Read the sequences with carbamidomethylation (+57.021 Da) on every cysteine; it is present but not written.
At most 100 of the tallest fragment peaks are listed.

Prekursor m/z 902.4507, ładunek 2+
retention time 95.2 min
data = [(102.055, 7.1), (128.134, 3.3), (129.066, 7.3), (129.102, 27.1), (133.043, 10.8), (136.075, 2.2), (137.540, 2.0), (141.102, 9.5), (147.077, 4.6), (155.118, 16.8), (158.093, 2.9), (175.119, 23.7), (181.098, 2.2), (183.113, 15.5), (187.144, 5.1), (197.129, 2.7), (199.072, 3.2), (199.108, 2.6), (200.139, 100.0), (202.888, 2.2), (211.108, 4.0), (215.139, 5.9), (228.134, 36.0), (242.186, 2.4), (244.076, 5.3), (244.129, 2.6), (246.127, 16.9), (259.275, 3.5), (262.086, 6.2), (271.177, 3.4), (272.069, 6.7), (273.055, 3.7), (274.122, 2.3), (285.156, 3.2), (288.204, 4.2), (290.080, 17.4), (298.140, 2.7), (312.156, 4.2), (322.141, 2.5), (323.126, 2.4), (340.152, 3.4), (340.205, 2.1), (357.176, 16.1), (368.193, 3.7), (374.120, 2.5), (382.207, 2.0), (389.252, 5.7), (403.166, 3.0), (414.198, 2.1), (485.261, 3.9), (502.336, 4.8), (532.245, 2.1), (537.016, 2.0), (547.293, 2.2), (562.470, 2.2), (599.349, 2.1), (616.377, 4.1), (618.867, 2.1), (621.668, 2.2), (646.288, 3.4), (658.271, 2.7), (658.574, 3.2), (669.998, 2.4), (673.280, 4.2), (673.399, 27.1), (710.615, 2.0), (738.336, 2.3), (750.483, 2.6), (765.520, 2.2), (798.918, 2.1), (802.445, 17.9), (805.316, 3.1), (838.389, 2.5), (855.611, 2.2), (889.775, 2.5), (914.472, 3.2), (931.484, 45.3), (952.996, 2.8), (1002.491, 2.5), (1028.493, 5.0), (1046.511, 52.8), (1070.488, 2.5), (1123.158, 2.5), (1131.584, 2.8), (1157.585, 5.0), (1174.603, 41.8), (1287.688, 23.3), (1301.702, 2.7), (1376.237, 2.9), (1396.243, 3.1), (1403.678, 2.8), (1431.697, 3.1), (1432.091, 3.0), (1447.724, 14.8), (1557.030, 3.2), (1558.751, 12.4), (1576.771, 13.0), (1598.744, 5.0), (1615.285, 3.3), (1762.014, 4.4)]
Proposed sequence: NIECLKDEEGNLTIR (0.99)
Intensity explained: 71%; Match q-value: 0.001; Observed mass: 1802.887 Da; Residues the ladder does not order: N1-I2
Peaks accounted for: 175.12: y1 | 288.20: y2 | 389.25: y3 | 502.34: y4 | 616.38: y5 | 673.40: y6 | 802.45: y7 | 931.48: y8 | 1046.51: y9 | 1174.60: y10 | 1287.69: y11 | 1447.72: y12 | 1576.77: y13 | 228.13: b2 | 357.18: b3 | 158.09: y1-NH3 | 271.18: y2-NH3 | 599.35: y5-NH3 | 1028.49: y9-H2O | 1157.59: y10-NH3 | 1558.75: y13-H2O | 211.11: b2-NH3 | 340.15: b3-NH3 | 200.14: a2 | 187.14: int(LT-CO) | 197.13: int(LT-H2O) | 215.14: int(LT) | 242.19: int(LK) | 244.13: int(KD) | 246.13: int(CL-CO) | 262.09: int(EC-CO) | 272.07: int(EC-H2O) | 274.12: int(CL) | 285.16: int(GNL) | 290.08: int(EC) | 374.12: int(DEE) | 403.17: int(IEC) | 414.20: int(EGNL) | 102.06: Imm-E | 133.04: Imm-C(cam)

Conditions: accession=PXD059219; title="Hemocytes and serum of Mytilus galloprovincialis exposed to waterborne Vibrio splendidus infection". Sample origin: Mytilus galloprovincialis. Sample details: run type: fraction series; material: hemocytes; tmt mix: 5 control and 5 Vibrio splendidus infected pools; fraction: high pH fraction 1. The digest was prepared with trypsin. MS instrument: LTQ Orbitrap Elite.